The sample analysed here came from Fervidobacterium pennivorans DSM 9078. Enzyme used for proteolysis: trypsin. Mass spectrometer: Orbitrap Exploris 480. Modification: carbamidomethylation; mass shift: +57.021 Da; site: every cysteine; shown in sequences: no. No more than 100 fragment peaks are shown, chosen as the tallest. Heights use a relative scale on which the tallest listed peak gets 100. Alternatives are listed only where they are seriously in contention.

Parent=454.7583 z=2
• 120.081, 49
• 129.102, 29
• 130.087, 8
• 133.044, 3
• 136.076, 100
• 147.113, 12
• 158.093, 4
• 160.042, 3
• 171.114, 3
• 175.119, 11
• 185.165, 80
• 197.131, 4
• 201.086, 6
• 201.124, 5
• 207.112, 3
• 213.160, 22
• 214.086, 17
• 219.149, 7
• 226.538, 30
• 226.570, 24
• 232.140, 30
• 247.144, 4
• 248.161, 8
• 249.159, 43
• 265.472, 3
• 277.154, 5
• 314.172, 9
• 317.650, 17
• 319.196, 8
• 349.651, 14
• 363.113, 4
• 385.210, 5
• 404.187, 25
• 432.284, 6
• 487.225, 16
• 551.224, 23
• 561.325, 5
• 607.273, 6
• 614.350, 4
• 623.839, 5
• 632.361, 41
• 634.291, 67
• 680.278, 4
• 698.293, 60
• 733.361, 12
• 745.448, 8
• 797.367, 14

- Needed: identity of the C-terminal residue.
  K = lysine.

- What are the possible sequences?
  YIAEIATK
ID confidence: 99%
Could also be: n/a

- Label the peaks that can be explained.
  y1-H2O 129.102 | y1-NH3 130.087 | Y immonium 136.076 | y1 147.113 | y2 248.161 | a2 249.159 | b2 277.154 | int. IAE 314.172 | y3 319.196 | int. AEIA 385.210 | y4 432.284 | y5 561.325 | y6-H2O 614.350 | y6 632.361 | y7 745.448

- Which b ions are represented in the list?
  b2.

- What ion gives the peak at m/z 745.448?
  The identity of the m/z 745.448 peak is y7: the last 7 residues (IAEIATK), charge 1+.